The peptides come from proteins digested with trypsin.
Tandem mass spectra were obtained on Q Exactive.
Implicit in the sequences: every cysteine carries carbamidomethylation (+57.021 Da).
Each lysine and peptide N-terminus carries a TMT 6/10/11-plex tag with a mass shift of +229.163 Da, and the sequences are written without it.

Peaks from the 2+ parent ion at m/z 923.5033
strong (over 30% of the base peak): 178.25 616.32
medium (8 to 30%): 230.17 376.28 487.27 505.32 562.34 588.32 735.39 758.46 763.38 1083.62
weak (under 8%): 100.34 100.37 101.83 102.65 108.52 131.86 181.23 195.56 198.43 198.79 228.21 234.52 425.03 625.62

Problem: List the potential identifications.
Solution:
1. EQEFPVEPVGEK 0.99

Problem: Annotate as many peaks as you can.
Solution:
m/z 230.17: tag ion
m/z 376.28: y1
m/z 487.27: b2
m/z 505.32: y2
m/z 562.34: y3
m/z 588.32: a3
m/z 616.32: b3
m/z 735.39: a4
m/z 758.46: y5
m/z 763.38: b4
m/z 1083.62: y8

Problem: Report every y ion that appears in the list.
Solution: y1, y2, y3, y5 and y8.